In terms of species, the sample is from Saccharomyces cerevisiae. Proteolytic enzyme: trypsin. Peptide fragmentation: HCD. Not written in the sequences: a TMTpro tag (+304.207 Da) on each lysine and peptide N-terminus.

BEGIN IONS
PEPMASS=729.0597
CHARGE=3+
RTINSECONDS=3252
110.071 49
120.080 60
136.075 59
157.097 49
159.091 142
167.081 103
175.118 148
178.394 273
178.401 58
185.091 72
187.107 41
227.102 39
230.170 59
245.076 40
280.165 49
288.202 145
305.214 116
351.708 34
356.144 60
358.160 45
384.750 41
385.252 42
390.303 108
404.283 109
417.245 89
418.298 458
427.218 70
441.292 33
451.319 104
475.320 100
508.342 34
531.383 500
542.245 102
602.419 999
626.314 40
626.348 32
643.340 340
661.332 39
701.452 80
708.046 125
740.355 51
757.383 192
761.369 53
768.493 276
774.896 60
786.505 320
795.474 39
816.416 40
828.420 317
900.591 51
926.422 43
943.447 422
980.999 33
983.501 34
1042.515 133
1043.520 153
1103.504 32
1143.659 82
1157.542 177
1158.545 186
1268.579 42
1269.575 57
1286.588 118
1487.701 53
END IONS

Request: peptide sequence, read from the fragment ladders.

For the precursor at m/z 729.0597 in charge state 3+, the neutral mass is 2184.157 Da.

Series: y; read from: C-terminus; start: water plus a proton (19.018):
y1 175.118: +156.100 = R
y2 288.202: +113.084 = L/I
y3 417.245: +129.043 = E
y5 643.340: +226.095 = a mass that would fit E + P
y6 757.383: +114.043 = N
y7 828.420: +71.037 = A
y8 943.447: +115.027 = D
y9 1042.515: +99.068 = V
y10 1157.542: +115.027 = D
y11 1286.588: +129.046 = E
Remaining mass between the last y ion and MH+: 898.58 = a gap, left open

b series, read from the N-terminus, starting from a proton (1.007):
b1 418.298: +417.291 = L/I with the terminal +304.21
b2 531.383: +113.085 = L/I
b3 602.419: +71.036 = A
b5 786.505: +184.086 = a mass that would fit P + S
b? 1143.659: +357.154 = a gap, left open

Across the two ladders, b 786.505 to the complement of y 1286.588: 113.08 = L/I

Result: LLA[184.086 Da]LEDVDAN[226.095 Da]ELR, incomplete where a mass is shown. I and L are not distinguished.

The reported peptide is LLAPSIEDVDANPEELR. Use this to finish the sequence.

Gap 184.086 -> PS (184.085)
Gap 226.095 -> PE (226.095)
Whole peptide: calculated 2184.160 Da, measured 2184.157.

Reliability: confident, 99%
Fragment ions: int. PS-CO at 157.097 | int. PS-H2O at 167.081 | y1 at 175.118 | int. PS at 185.091 | int. PE at 227.102 | int. ED at 245.076 | y2 at 288.202 | whole tag at 305.214 | int. PEE at 356.144 | int. IED at 358.160 | a1 at 390.303 | y3 at 417.245 | b1 at 418.298 | int. PSIE at 427.218 | b2 at 531.383 | int. PSIED at 542.245 | b3 at 602.419 | y5-NH3 at 626.314 | y5 at 643.340 | y6-NH3 at 740.355 | y6 at 757.383 | b5-H2O at 768.493 | b5 at 786.505 | y7 at 828.420 | y8-NH3 at 926.422 | y8 at 943.447 | y9 at 1042.515 | y9 13C at 1043.520 | b8 at 1143.659 | y10 at 1157.542 | y10 13C at 1158.545 | y11-H2O at 1268.579 | y11-H2O 13C at 1269.575 | y11 at 1286.588